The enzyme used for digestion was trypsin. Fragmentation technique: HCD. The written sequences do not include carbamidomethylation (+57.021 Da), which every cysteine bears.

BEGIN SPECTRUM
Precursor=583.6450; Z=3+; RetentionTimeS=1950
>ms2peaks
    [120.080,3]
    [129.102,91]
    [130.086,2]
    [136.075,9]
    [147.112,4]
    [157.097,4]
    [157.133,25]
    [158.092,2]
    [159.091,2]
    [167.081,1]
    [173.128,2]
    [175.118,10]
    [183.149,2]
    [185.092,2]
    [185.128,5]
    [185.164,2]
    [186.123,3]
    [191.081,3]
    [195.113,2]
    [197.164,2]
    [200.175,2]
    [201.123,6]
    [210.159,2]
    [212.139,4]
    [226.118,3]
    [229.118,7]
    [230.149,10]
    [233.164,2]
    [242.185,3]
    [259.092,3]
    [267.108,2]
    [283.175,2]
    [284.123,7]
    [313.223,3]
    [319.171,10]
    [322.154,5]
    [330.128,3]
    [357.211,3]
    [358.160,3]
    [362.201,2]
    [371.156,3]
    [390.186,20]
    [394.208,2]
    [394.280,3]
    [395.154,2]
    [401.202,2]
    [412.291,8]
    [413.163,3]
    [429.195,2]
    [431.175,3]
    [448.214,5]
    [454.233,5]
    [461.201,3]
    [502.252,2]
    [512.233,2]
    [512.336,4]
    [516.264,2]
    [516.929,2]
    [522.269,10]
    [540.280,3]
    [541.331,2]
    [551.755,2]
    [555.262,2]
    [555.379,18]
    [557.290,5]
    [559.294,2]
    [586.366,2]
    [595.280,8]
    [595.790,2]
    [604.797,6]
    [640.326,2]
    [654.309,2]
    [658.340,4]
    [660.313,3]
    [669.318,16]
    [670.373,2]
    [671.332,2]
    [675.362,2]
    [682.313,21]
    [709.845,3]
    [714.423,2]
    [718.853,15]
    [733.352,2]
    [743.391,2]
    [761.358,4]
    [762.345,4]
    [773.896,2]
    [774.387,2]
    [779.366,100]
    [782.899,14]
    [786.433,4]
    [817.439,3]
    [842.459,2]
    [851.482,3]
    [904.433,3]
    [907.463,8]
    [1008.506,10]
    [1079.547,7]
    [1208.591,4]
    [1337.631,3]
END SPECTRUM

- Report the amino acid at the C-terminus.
  R, arginine.

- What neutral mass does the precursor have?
  Evaluating 3 × (m/z − 1.00728) gives 1747.913 Da.

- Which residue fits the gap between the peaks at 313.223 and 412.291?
  Subtraction gives 99.068, which matches the residue mass of valine (V) (99.068).

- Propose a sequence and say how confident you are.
  AIKVEQ[Deamidated]ATKPSFESGR
Reliability: confident, 99%

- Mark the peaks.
  175.118 y1
319.171 y3
448.214 y4
595.280 y5
682.313 y6
779.366 y7
390.186 y7(2+)
907.463 y8
454.233 y8(2+)
1008.506 y9
1079.547 y10
540.280 y10(2+)
1208.591 y11
604.797 y11(2+)
1337.631 y12
669.318 y12(2+)
718.853 y13(2+)
782.899 y14(2+)
522.269 y14(3+)
185.128 b2
313.223 b3
412.291 b4
541.331 b5
670.373 b6
842.459 b8
158.092 y1-NH3
761.358 y7-H2O
762.345 y7-NH3
595.790 y11-H2O(2+)
660.313 y12-H2O(2+)
709.845 y13-H2O(2+)
773.896 y14-H2O(2+)
774.387 y14-NH3(2+)
394.280 b4-H2O
362.201 b7-H2O(2+)
157.133 a2
157.097 internal-PS-CO
167.081 internal-PS-H2O
185.092 internal-PS
201.123 internal-VE-CO
212.139 internal-TK-H2O
229.118 internal-VE
230.149 internal-TK
242.185 internal-IK
259.092 internal-EQ[Deamidated]
330.128 internal-EQ[Deamidated]A
357.211 internal-KVE
358.160 internal-VEQ[Deamidated]
429.195 internal-VEQ[Deamidated]A
431.175 internal-EQ[Deamidated]AT
461.201 internal-PSFE
120.080 immonium F